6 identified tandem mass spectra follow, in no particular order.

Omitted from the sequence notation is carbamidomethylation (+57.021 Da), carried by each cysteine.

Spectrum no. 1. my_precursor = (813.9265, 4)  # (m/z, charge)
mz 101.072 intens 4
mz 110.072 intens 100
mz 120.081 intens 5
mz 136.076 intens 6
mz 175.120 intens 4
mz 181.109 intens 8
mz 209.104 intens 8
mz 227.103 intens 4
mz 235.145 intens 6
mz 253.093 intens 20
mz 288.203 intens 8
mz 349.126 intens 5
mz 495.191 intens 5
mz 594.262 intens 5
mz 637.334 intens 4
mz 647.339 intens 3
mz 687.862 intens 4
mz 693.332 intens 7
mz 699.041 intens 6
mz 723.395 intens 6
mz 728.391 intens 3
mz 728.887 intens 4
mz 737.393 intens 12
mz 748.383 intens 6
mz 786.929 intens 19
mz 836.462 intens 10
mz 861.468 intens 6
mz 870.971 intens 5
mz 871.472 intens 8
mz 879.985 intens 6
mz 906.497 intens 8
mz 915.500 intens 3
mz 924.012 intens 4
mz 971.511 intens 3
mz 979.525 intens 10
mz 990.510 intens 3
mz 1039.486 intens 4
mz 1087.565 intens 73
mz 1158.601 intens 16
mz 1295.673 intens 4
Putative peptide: HDNGAVVPLRVDTVVVSAQHAPEITTEELR (near certain)
Mods: none
Cleavages seen: 20 of 29
Protein match: S-adenosylmethionine synthase (eth-1, P48466)
What each peak is:
110.072	H immonium
1087.565	y9
253.093	b2
786.929	b15++
1158.601	y10
737.393	b14++
979.525	b19++
836.462	b16++
209.104	int(HA)
906.497	b18-H2O++
181.109	int(HA-CO)
871.472	b17-NH3++
288.203	y2
693.332	b7
748.383	y6
861.468	y7
879.985	b17++
699.041	b20+++
594.262	b6
870.971	b17-H2O++
349.126	b3-H2O
495.191	b5
1295.673	y11
227.103	int(PE)
687.862	b13++
728.887	b14-NH3++
175.120	y1
637.334	b12++
101.072	Q immonium
915.500	b18++
728.391	b14-H2O++
990.510	y8
647.339	y5

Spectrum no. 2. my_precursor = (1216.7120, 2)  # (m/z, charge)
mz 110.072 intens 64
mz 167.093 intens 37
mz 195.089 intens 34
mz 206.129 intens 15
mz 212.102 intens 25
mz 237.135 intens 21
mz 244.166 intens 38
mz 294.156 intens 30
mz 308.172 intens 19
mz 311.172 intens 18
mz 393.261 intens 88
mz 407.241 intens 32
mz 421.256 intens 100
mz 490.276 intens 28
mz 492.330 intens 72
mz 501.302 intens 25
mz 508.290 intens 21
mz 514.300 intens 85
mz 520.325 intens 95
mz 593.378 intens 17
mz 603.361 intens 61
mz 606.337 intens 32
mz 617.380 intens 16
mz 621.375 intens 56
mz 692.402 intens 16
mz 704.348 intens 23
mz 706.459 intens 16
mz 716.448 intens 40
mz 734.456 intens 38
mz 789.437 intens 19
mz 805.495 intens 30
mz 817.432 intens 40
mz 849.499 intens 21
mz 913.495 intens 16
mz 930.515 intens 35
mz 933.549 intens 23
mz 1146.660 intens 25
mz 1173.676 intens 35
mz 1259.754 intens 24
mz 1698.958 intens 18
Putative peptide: LLGHVTIAQGGVLPNIHQNLLPK (very likely)
Mods: none
Cleavages seen: 10 of 22
Protein match: Histone H2A (hh2a, Q8X132)
What each peak is:
421.256	b4
520.325	b5
393.261	a4
492.330	a5
110.072	H immonium
603.361	b6-H2O
621.375	b6
716.448	b7-H2O
244.166	y2
734.456	b7
167.093	int(GH-CO)
1173.676	y10
195.089	int(GH)
407.241	int(LGHV)
294.156	int(GHV)
805.495	b8
1146.660	b12
212.102	int(PN)
1259.754	b13
933.549	b9
704.348	int(PNIHQN)
237.135	int(HV)
849.499	y7
308.172	int(LGH)
1698.958	y16
593.378	a6
706.459	a7

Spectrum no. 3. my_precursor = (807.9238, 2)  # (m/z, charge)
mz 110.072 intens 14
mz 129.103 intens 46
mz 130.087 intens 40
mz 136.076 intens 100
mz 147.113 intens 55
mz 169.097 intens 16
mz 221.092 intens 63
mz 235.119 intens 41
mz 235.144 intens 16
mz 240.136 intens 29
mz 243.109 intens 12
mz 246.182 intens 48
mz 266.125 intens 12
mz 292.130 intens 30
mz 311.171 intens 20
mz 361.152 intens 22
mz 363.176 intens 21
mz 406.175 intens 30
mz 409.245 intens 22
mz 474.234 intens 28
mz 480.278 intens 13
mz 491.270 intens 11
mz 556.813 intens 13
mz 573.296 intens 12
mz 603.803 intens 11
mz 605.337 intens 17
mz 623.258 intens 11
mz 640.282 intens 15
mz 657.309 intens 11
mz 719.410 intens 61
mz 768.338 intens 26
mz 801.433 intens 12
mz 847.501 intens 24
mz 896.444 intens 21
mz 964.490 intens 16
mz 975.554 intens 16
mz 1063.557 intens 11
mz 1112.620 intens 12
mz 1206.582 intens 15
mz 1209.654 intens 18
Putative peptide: YGANPHQKPAAAYVK (near certain)
Mods: none
Cleavages seen: 11 of 14
Protein match: Bifunctional purine biosynthesis protein (ad-5, Q7SDI1)
What each peak is:
136.076	Y immonium
221.092	b2
719.410	y7
147.113	y1
246.182	y2
129.103	y1-H2O
235.119	int(PH)
130.087	y1-NH3
406.175	b4
292.130	b3
240.136	int(PAA)
474.234	int(PAAAY)
768.338	b7
847.501	y8
409.245	y3
363.176	int(PHQ)
896.444	b8
311.171	int(PAAA)
1209.654	y11
605.337	y11++
169.097	int(PA)
975.554	y9
640.282	b6
1206.582	b12
110.072	H immonium
480.278	y4
556.813	y10++
243.109	int(GAN)
1112.620	y10
266.125	int(HQ)
491.270	int(PHQK)
603.803	b12++
623.258	b6-NH3

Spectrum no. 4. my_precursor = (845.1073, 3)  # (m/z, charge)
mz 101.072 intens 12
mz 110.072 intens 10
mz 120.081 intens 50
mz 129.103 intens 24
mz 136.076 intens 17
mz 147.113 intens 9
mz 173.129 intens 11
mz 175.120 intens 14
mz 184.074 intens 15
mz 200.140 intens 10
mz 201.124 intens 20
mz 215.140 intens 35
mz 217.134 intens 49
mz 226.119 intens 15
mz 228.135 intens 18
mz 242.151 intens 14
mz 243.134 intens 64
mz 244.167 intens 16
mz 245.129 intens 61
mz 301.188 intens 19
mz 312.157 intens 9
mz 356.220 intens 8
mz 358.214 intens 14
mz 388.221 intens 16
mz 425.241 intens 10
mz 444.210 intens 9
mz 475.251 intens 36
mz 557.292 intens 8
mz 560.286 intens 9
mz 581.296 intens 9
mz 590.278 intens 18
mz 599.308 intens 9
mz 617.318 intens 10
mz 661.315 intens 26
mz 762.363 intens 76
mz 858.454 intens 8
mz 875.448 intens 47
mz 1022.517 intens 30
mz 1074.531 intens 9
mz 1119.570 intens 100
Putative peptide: IELSSSLQTDINLPFITADSSGPK (near certain)
Mods: none
Cleavages seen: 16 of 23
Protein match: Iron-sulfur cluster biogenesis chaperone, mitochondrial (hsp70-5, Q7RVX2)
What each peak is:
1119.570	y11
762.363	y8
243.134	b2
245.129	int(PF)
120.081	F immonium
217.134	int(PF-CO)
875.448	y9
475.251	y5
215.140	a2
1022.517	y10
661.315	y7
129.103	y1-H2O
201.124	int(LS)
301.188	y3
590.278	y6
228.135	int(IN)
388.221	y4
244.167	y2
242.151	int(LQ)
358.214	int(LPF)
101.072	Q immonium
173.129	int(LS-CO)
425.241	b4-H2O
200.140	int(IN-CO)
617.318	b6
444.210	int(TDIN)
1074.531	b10
560.286	y11++
147.113	y1
599.308	b6-H2O
356.220	b3
858.454	b8

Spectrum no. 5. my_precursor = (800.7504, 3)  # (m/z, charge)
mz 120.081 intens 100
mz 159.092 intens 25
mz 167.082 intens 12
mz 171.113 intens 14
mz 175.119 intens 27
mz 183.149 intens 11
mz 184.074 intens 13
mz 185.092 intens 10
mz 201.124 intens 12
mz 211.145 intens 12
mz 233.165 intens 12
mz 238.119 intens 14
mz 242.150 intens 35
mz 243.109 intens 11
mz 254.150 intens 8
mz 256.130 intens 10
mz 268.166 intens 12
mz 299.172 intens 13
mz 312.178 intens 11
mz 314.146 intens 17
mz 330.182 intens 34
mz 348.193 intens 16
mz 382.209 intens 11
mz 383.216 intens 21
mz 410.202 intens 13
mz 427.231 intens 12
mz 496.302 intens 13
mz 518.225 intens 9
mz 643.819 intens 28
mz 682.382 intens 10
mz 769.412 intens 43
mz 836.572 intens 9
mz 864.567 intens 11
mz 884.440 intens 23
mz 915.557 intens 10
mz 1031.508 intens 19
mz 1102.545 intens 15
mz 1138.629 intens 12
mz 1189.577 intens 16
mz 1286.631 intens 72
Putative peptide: LSFLQNAIGAVPSAFDSWLAHR (near certain)
Mods: none
Cleavages seen: 13 of 21
Protein match: cystathionine gamma-lyase (cys-16, Q1K900)
What each peak is:
120.081	F immonium
1286.631	y11
769.412	y6
242.150	int(LQ)
330.182	b3-H2O
643.819	y11++
175.119	y1
159.092	W immonium
884.440	y7
383.216	y3
1031.508	y8
314.146	int(QNA)
348.193	b3
1189.577	y10
1102.545	y9
238.119	int(PSA-H2O)
171.113	int(IG)
299.172	int(NAI)
496.302	y4
201.124	b2
268.166	int(AVP)
167.082	int(PS-H2O)
427.231	int(LQNA)
312.178	y2
243.109	int(QN)
185.092	int(PS)
682.382	y5
256.130	int(PSA)
518.225	int(PSAFD)

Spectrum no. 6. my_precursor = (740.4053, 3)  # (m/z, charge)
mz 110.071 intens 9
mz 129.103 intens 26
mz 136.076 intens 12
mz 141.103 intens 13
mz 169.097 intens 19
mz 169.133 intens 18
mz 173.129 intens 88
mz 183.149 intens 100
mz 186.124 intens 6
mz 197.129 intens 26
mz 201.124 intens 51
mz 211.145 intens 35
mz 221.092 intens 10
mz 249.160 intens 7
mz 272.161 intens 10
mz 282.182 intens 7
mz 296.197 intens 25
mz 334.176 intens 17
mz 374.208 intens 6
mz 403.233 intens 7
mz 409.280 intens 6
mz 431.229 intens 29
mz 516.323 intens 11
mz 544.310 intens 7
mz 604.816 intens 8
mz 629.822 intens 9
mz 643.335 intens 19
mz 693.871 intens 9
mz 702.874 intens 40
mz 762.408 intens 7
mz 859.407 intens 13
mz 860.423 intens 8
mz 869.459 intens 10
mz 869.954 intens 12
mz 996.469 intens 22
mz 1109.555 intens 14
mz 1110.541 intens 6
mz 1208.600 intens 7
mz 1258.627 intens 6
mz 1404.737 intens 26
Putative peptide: SIAPIYGIPVVLHTDHCAKK (very likely)
Mods: only the fixed ones
Cleavages seen: 9 of 19
Protein match: Fructose-bisphosphate aldolase (fba, P53444)
What each peak is:
183.149	int(PI-CO)
173.129	a2
201.124	b2
702.874	y12++
211.145	int(PI)
431.229	int(PIYG)
197.129	int(PV)
129.103	y1-H2O
1404.737	y12
296.197	int(PVV)
996.469	y8
169.097	int(AP)
643.335	y5
169.133	int(PV-CO)
334.176	int(IYG)
1109.555	y9
859.407	y7
141.103	int(AP-CO)
136.076	Y immonium
869.954	y15++ 13C
221.092	int(YG)
869.459	y15++
272.161	b3
693.871	y12-H2O++
110.071	H immonium
604.816	y10++
544.310	int(PIYGI)
282.182	int(IAP)
409.280	int(IPVV)
374.208	int(PIY)

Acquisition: Source species: Neurospora crassa. Experimental condition: strain: FGSC 2489; genotype: wild type; medium: Vogel's salts, pre-grown on 2% sucrose; treatment: D-galacturonic acid + L-rhamnose; dose: 1 mM each; time: 2 minute. Enzymatic digestion was performed using trypsin. Instrument = Q Exactive.